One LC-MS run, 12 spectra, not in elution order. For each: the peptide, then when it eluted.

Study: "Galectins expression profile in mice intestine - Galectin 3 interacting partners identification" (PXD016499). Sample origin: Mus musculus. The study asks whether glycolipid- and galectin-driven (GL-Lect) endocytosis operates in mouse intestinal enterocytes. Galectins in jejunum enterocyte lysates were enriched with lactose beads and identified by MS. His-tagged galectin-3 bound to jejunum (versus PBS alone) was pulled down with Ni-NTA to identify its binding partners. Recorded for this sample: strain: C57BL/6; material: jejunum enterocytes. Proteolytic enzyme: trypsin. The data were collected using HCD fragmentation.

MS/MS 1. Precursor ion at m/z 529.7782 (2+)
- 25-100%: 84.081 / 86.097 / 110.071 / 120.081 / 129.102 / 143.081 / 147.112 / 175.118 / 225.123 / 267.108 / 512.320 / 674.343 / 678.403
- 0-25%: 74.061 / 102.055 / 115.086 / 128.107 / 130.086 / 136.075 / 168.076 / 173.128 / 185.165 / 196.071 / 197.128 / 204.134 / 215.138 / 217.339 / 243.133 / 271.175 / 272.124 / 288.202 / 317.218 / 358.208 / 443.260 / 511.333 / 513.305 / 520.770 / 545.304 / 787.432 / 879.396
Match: AAEIEELQR
Confidence: 0.99
Explained peaks: 86.097 immonium L/I, 102.055 immonium E, 115.086 a2, 143.081 b2, 175.118 y1, 272.124 b3, 520.770 p-H2O++, 545.304 y4, 674.343 y5, 787.432 y6
RT: 40.6 min

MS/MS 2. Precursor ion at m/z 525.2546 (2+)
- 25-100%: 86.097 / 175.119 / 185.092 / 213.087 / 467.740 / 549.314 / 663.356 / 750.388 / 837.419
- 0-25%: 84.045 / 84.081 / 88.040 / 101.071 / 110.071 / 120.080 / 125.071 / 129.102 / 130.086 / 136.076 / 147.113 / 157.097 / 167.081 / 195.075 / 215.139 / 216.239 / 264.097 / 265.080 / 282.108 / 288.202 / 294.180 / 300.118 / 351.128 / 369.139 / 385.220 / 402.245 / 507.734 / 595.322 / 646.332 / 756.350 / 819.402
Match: DPSSNFNLR
Confidence: 0.99
Explained peaks: 86.097 immonium L/I, 88.040 a1, 120.080 immonium F, 175.119 y1, 185.092 a2, 195.075 b2-H2O, 213.087 b2, 282.108 b3-H2O, 288.202 y2, 300.118 b3, 369.139 b4-H2O, 385.220 y3-NH3, 402.245 y3, 467.740 y8++, 549.314 y4, 646.332 y5-NH3, 663.356 y5, 750.388 y6, 819.402 y7-H2O, 837.419 y7
RT: 49.5 min

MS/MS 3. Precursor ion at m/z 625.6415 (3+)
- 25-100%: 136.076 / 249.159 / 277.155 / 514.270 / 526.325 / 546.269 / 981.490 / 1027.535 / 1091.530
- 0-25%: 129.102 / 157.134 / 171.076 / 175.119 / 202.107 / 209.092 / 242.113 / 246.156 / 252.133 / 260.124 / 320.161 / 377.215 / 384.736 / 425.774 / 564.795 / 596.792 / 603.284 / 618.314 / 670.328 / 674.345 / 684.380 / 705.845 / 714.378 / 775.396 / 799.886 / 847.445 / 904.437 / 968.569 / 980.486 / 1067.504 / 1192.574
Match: IYSTAFTPM(+15.99)YHAVTTR
Confidence: 0.99
Explained peaks: 136.076 immonium Y, 175.119 y1, 242.113 STA-H2O internal, 249.159 a2, 260.124 STA internal, 277.155 b2, 320.161 TAF internal, 377.215 y3, 514.270 y9-CH4SO++, 546.269 y9++, 564.795 y10-CH4SO++, 596.792 y10++, 670.328 y11++, 684.380 y6, 705.845 y12++, 799.886 y14++, 847.445 y7, 1027.535 y9-CH4SO, 1091.530 y9, 1192.574 y10
RT: 56.0 min

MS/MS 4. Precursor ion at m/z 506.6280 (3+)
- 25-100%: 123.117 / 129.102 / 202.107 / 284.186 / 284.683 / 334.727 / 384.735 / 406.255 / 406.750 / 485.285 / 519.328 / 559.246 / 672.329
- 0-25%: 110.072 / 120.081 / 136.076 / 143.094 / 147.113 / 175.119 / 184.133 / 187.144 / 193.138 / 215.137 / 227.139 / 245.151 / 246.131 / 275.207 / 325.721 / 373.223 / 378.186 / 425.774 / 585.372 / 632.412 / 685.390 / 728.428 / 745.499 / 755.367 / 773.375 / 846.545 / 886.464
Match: RATDDITLLPFKK
Confidence: 0.99
Explained peaks: 120.081 immonium F, 129.102 y1-H2O, 147.113 y1, 275.207 y2, 373.223 PFK internal, 378.186 b7-H2O++, 519.328 y4, 559.246 b5, 632.412 y5, 672.329 b6, 745.499 y6, 755.367 b7-H2O, 773.375 b7, 846.545 y7, 886.464 b8
RT: 58.9 min

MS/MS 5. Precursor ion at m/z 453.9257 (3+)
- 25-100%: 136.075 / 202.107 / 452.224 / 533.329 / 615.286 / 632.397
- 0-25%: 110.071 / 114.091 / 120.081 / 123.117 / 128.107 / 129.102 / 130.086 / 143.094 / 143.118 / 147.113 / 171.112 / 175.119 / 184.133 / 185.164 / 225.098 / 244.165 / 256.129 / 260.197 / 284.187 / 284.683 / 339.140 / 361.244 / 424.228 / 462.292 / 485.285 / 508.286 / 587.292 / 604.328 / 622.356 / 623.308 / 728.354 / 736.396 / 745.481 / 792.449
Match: HSNLYLVATTLK
Confidence: 0.99
Explained peaks: 110.071 immonium H, 129.102 y1-H2O, 130.086 y1-NH3, 136.075 immonium Y, 143.118 VA-CO internal, 147.113 y1, 171.112 VA internal, 225.098 b2, 260.197 y2, 339.140 b3, 361.244 y3, 424.228 a4, 452.224 b4, 462.292 y4, 533.329 y5, 587.292 a5, 615.286 b5, 632.397 y6, 745.481 y7
RT: 58.8 min

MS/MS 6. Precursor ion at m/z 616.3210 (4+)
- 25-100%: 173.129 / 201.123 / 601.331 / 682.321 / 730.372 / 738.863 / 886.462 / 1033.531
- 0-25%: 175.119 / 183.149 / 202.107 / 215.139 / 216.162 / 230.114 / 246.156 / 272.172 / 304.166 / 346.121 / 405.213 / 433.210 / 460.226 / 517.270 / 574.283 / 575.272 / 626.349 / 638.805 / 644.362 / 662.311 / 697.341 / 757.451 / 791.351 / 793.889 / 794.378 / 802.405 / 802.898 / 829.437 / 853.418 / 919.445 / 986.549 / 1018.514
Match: VKEISSLTQLSEEVKESAEEAR
Confidence: 0.99
Explained peaks: 175.119 y1, 246.156 y2, 460.226 y8++, 574.283 y10++, 575.272 y5, 626.349 b6-H2O, 638.805 y11++, 644.362 b6, 662.311 y6, 682.321 y12++, 738.863 y13++, 757.451 b7, 791.351 y7, 793.889 y14-H2O++, 794.378 y14-NH3++, 802.898 y14++, 853.418 y15++, 919.445 y8, 986.549 b9, 1018.514 y9
RT: 73.2 min

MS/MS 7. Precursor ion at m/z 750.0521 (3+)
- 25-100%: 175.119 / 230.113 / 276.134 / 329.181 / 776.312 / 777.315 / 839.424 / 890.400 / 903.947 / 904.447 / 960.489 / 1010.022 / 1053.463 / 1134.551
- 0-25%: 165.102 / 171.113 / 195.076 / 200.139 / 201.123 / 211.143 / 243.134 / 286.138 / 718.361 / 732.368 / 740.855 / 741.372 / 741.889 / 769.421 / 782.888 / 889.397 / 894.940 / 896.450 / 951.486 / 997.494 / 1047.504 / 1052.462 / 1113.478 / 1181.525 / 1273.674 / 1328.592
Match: TQVLELETSLHTAEETYKR
Confidence: 0.99
Explained peaks: 175.119 y1, 201.123 SL internal, 230.113 b2, 243.134 LE internal, 329.181 b3, 718.361 y12++, 782.888 y13++, 839.424 y14++, 894.940 y15-H2O++, 896.450 y7, 903.947 y15++, 904.447 y15++ iso1, 951.486 y16-H2O++, 960.489 y16++, 997.494 y8, 1010.022 y17++, 1134.551 y9
RT: 65.3 min

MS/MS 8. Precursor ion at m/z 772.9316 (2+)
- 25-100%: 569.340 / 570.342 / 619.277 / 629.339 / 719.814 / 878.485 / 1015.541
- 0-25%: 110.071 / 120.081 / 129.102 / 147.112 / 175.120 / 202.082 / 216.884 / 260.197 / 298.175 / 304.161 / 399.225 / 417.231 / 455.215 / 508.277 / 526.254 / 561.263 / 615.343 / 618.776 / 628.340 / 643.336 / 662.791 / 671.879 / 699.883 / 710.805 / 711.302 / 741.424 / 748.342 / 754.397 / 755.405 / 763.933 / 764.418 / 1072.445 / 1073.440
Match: TTLTLHHLSSGHLK
Confidence: 0.99
Explained peaks: 110.071 immonium H, 129.102 y1-H2O, 147.112 y1, 260.197 y2, 298.175 b3-H2O, 399.225 b4-H2O, 417.231 b4, 508.277 y9++, 615.343 y11++, 628.340 y6, 643.336 b12++, 671.879 y12++, 699.883 b13++, 741.424 y7, 763.933 p-H2O++, 764.418 p-NH3++, 878.485 y8, 1015.541 y9
RT: 29.0 min

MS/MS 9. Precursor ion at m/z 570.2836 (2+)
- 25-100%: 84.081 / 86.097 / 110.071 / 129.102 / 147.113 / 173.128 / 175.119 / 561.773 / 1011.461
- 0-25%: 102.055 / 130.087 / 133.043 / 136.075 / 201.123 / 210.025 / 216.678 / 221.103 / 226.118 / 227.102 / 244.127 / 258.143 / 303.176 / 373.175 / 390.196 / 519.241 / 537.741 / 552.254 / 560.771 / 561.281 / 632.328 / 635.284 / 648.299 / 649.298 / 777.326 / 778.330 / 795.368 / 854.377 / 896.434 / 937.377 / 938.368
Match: KDTYLENEK
Confidence: 0.99
Explained peaks: 84.081 immonium K-NH3, 86.097 immonium L/I, 102.055 immonium E, 129.102 y1-H2O, 130.087 y1-NH3, 136.075 immonium Y, 147.113 y1, 226.118 b2-H2O, 227.102 b2-NH3, 244.127 b2, 258.143 y2-H2O, 373.175 y3-NH3, 390.196 y3, 519.241 y4, 561.281 p-H2O++, 561.773 p-NH3++, 632.328 y5, 896.434 y7, 1011.461 y8
RT: 21.0 min

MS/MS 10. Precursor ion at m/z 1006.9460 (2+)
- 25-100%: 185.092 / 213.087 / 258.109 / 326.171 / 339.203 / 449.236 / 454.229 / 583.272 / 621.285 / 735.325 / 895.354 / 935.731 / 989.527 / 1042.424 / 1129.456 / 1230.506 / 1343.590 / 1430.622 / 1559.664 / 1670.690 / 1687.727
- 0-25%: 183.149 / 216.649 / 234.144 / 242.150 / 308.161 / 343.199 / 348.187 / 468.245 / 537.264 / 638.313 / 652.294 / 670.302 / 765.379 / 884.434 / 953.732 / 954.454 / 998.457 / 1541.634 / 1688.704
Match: DPIQESLTSFC(+57.02)NGDTNSK
Confidence: 0.99
Explained peaks: 185.092 a2, 213.087 b2, 234.144 y2, 242.150 IQ internal, 258.109 QE internal, 308.161 b3-H2O, 326.171 b3, 339.203 PIQ internal, 348.187 y3, 449.236 y4, 454.229 b4, 468.245 PIQE internal, 583.272 b5, 621.285 y6, 652.294 b6-H2O, 670.302 b6, 735.325 y7, 765.379 b7-H2O, 884.434 b8, 895.354 y8, 1042.424 y9, 1129.456 y10, 1230.506 y11, 1343.590 y12, 1430.622 y13, 1559.664 y14, 1670.690 y15-NH3, 1687.727 y15
RT: 77.7 min

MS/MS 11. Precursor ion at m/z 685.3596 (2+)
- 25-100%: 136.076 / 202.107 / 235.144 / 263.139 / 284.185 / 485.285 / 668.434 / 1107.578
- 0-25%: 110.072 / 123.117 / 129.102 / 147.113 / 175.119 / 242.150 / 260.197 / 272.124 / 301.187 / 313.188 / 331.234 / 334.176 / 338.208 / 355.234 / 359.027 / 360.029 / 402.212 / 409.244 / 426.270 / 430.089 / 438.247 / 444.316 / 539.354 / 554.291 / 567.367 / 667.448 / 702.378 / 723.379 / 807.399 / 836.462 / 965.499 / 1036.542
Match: YVAAELGLDHPGK
Confidence: 0.99
Explained peaks: 110.072 immonium H, 129.102 y1-H2O, 136.076 immonium Y, 147.113 y1, 235.144 a2, 242.150 VAA internal, 263.139 b2, 272.124 AAE internal, 301.187 y3, 334.176 b3, 438.247 y4, 554.291 y11++, 723.379 y7, 836.462 y8, 965.499 y9, 1036.542 y10, 1107.578 y11
RT: 48.1 min

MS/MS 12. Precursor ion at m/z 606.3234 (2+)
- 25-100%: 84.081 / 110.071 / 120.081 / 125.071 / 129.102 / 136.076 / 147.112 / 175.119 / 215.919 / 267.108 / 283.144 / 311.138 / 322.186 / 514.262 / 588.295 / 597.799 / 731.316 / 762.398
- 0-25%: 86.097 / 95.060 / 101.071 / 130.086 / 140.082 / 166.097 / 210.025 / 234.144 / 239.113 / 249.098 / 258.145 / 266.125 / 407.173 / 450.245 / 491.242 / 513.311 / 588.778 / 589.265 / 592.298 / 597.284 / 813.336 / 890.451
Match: ALHQAVTEAGSK
Confidence: 0.99
Explained peaks: 84.081 immonium K-NH3, 86.097 immonium L/I, 101.071 immonium Q, 110.071 immonium H, 129.102 y1-H2O, 130.086 y1-NH3, 147.112 y1, 234.144 y2, 322.186 b3, 450.245 b4, 491.242 y5, 514.262 y10++, 592.298 y6, 597.799 p-NH3++, 762.398 y8, 890.451 y9
RT: 20.1 min